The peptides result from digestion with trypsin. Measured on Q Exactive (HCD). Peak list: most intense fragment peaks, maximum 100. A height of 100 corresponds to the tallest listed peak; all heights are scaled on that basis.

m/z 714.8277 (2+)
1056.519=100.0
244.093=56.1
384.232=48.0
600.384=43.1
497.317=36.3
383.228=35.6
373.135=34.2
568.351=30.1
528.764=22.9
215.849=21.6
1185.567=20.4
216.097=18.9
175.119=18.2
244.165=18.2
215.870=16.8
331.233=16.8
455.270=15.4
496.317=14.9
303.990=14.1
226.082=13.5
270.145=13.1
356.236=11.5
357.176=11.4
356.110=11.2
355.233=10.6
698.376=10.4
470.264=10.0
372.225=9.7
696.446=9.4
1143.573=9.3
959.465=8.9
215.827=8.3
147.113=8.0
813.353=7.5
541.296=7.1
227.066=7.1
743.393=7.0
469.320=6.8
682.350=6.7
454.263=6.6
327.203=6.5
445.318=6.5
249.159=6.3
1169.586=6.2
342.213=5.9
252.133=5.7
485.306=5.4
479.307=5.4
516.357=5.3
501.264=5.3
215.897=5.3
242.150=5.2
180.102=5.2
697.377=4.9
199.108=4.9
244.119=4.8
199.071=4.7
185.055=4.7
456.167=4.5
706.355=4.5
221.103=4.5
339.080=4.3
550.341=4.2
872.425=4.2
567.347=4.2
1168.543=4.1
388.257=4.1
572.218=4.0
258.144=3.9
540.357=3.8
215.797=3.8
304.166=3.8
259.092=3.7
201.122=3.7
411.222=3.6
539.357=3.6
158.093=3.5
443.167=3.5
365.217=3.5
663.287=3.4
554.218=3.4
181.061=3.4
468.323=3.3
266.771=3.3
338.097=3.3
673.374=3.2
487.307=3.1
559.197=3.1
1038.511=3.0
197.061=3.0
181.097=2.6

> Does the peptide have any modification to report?
Negative.

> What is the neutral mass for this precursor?
1427.641 Da, found by subtracting 1.00728 from the m/z and multiplying the difference by 2.

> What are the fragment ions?
- 147.113: y_1
- 244.165: y_2
- 372.225: y_4
- 485.306: y_5
- 743.393: y_7
- 959.465: y_9
- 1056.519: y_10
- 528.764: y_10 2+
- 1185.567: y_11
- 244.093: b_2
- 373.135: b_3
- 1038.511: y_10-H2O
- 1168.543: y_11-NH3
- 226.082: b_2-H2O
- 227.066: b_2-NH3
- 356.110: b_3-NH3
- 216.097: a_2
- 242.150: int LGA
- 572.218: int PSEEE

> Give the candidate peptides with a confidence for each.
* NEEPSEEELGAPK, 99%

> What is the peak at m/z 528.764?
That peak, m/z 528.764, is y_10 2+: the last 10 residues (PSEEELGAPK), charge 2+.

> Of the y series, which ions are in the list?
y1, y2, y4, y5, y7, y9, y10 and y11.

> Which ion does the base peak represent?
The peak at m/z 1056.519 is the ion y_10, which here means the last 10 residues (PSEEELGAPK), charge 1+.